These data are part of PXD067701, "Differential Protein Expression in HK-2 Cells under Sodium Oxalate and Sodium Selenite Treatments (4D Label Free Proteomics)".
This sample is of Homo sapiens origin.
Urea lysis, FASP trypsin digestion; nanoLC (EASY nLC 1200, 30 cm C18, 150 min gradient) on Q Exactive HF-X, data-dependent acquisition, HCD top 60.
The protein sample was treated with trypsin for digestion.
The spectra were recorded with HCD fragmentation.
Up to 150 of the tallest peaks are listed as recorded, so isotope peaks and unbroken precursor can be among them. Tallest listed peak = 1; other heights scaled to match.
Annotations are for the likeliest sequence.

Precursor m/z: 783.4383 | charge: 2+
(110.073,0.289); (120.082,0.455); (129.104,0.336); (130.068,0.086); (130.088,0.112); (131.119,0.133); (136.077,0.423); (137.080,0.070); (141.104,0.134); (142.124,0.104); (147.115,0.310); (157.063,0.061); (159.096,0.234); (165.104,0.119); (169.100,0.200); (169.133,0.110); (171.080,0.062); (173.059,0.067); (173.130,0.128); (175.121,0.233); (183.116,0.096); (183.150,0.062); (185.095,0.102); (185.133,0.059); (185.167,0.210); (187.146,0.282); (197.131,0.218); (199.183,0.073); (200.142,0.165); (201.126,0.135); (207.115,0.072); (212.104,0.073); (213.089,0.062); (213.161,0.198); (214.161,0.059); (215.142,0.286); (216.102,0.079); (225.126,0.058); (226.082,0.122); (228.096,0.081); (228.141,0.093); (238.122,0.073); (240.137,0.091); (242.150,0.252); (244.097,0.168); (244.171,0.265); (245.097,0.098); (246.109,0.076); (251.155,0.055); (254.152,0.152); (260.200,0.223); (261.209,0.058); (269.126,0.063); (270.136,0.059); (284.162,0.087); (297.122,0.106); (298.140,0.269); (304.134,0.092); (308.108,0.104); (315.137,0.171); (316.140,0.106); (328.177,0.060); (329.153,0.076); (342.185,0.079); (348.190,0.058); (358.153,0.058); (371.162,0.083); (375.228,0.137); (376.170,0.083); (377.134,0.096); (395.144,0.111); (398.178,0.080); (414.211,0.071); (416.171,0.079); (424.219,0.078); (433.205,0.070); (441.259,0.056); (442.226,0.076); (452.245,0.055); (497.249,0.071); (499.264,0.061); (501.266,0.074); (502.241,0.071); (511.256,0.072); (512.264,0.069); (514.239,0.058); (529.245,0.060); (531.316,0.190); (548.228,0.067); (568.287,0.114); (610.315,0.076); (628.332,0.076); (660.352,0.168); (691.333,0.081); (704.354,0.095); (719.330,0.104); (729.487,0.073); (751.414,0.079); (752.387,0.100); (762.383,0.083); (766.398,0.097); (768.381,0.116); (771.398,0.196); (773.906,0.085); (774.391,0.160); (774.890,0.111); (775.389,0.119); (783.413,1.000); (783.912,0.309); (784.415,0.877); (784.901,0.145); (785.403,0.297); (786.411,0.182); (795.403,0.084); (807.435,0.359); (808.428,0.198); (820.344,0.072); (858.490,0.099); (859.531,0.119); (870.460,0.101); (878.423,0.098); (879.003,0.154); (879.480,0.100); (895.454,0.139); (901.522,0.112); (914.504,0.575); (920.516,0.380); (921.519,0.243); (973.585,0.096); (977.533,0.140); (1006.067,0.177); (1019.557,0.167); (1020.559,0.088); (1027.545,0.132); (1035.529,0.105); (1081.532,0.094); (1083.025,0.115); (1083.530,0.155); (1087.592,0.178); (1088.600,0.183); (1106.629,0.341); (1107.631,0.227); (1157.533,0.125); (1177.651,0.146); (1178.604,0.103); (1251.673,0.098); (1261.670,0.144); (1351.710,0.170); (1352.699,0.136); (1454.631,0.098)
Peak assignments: y1 (147.115), y2 (260.200), y3 (375.228), y5 (531.316), y6 (660.352), y7 (807.435), y8 (920.516), y9 (1019.557), y10 (1106.629), y11 (1177.651), y13 (1351.710), b2 (215.142), b10 (1035.529), y1-H2O (129.104), y1-NH3 (130.088), y8-NH3++ (452.245), y10-H2O (1088.600), b2-H2O (197.131), b3-H2O (284.162), b5-H2O (442.226), b7-H2O (628.332), a2 (187.146), SSA internal (246.109), immonium F (120.082), y8 iso1 (921.519), y9 iso1 (1020.559), y10 iso1 (1107.631)
Sequence: LTSSASVIFEGVDIK 99%
Theoretical neutral mass: 1564.8348 Da
Intensity explained: 25%
Neutral mass: 1564.862 Da
Termini: one end was not made by the enzyme
Residues the ladder does not order: L1-T2, G11-V12